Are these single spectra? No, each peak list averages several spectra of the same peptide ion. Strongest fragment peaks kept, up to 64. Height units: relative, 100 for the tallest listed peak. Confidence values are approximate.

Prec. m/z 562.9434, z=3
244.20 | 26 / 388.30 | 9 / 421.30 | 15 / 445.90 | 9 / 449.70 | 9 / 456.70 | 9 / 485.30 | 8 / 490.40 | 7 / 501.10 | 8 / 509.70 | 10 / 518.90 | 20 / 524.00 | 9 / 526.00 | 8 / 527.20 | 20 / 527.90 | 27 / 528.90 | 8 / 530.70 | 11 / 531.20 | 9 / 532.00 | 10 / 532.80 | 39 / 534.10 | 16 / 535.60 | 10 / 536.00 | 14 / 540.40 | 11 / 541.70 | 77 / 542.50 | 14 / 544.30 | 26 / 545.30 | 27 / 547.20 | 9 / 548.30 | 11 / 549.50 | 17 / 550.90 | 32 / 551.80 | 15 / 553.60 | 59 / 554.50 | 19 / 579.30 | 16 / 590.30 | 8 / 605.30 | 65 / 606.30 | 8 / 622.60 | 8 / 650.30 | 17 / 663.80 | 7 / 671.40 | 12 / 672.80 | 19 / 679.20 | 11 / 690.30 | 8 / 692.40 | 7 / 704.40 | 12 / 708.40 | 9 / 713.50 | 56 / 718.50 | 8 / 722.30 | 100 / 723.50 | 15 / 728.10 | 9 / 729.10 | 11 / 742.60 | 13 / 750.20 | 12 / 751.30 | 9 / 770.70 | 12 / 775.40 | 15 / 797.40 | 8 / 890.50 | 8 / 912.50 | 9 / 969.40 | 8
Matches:
#1 HIGLGGDFDGIDM(ox)VPK: 0.99
Modifications: oxidation on M13 | Theoretical neutral mass: 1685.8083 Da | Matched intensity: 48% | Bonds covered: 10 of 15 | Protein: Uncharacterized dipeptidase C3A11.10c (SPAC3A11.10c, O14124) | Position in protein: 336-351
Fragment matches: 244.20 is y2, 388.30 is y7++, 421.30 is b4, 445.90 is y8++, 456.70 is b9++, 485.30 is b10++, 490.40 is y4, 532.80 is b11-H2O++, 541.70 is b11++, 590.30 is b12-H2O++, 605.30 is y5, 606.30 is y5 M+1, 650.30 is b7, 663.80 is b13-H2O++, 672.80 is b13++, 690.30 is y13++, 713.50 is b14-H2O++, 718.50 is y6, 722.30 is b14++, 775.40 is y7, 797.40 is b8, 890.50 is y8, 912.50 is b9, 969.40 is b10

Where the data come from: Source organism: Schizosaccharomyces pombe. Fragmented using CID. MS2 resolution: low (0.5 m/z tolerance).